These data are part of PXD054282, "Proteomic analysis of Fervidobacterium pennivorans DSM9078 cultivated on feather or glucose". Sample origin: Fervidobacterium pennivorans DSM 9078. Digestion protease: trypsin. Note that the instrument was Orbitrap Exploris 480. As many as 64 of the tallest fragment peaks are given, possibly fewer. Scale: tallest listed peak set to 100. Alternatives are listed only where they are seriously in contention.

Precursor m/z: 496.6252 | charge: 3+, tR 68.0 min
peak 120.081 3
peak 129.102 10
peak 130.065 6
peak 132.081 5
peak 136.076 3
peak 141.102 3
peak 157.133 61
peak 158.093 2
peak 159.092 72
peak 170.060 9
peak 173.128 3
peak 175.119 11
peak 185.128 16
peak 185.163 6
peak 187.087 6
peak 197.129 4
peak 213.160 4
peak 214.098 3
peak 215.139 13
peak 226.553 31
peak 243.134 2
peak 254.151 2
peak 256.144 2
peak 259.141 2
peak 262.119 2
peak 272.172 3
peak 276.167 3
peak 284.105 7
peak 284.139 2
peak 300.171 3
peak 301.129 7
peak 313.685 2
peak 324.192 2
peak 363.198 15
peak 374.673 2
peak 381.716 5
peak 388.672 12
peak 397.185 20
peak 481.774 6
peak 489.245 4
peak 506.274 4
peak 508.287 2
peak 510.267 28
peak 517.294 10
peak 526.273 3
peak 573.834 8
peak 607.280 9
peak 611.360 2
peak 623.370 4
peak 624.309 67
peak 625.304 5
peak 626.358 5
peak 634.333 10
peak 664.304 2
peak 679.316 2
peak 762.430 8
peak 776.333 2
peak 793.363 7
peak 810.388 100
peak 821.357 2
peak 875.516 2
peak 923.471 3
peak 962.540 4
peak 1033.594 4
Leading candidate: ELVLASLKQTVMR
P(correct): 99%
Error: -0.2 ppm; Share of listed intensity explained: 15%; Backbone bonds with an ion: 9 of 12; Source protein: Anti-sigma factor antagonist (Ferpe_1887, H9UEJ3); Protein positions: 77-89; Species: Fervidobacterium pennivorans; Observed mass: 1486.854 Da
Annotation:
peak 120.081 3 [?]
peak 129.102 10 [?]
peak 130.065 6 [?]
peak 132.081 5 [?]
peak 136.076 3 [?]
peak 141.102 3 [?]
peak 157.133 61 [?]
peak 158.093 2 [y(1)-NH3]
peak 159.092 72 [?]
peak 170.060 9 [?]
peak 173.128 3 [?]
peak 175.119 11 [y(1)]
peak 185.128 16 [?]
peak 185.163 6 [?]
peak 187.087 6 [?]
peak 197.129 4 [?]
peak 213.160 4 [?]
peak 214.098 3 [?]
peak 215.139 13 [a(2)]
peak 226.553 31 [?]
peak 243.134 2 [b(2)]
peak 254.151 2 [?]
peak 256.144 2 [?]
peak 259.141 2 [?]
peak 262.119 2 [?]
peak 272.172 3 [?]
peak 276.167 3 [?]
peak 284.105 7 [?]
peak 284.139 2 [?]
peak 300.171 3 [?]
peak 301.129 7 [?]
peak 313.685 2 [?]
peak 324.192 2 [b(3)-H2O]
peak 363.198 15 [?]
peak 374.673 2 [?]
peak 381.716 5 [y(6)^2]
peak 388.672 12 [?]
peak 397.185 20 [?]
peak 481.774 6 [y(8)^2]
peak 489.245 4 [y(4)-NH3]
peak 506.274 4 [y(4)]
peak 508.287 2 [y(9)-H2O^2]
peak 510.267 28 [?]
peak 517.294 10 [y(9)^2]
peak 526.273 3 [?]
peak 573.834 8 [y(10)^2]
peak 607.280 9 [?]
peak 611.360 2 [?]
peak 623.370 4 [y(11)^2]
peak 624.309 67 [?]
peak 625.304 5 [?]
peak 626.358 5 [?]
peak 634.333 10 [y(5)]
peak 664.304 2 [?]
peak 679.316 2 [?]
peak 762.430 8 [y(6)]
peak 776.333 2 [?]
peak 793.363 7 [?]
peak 810.388 100 [?]
peak 821.357 2 [?]
peak 875.516 2 [y(7)]
peak 923.471 3 [?]
peak 962.540 4 [y(8)]
peak 1033.594 4 [y(9)]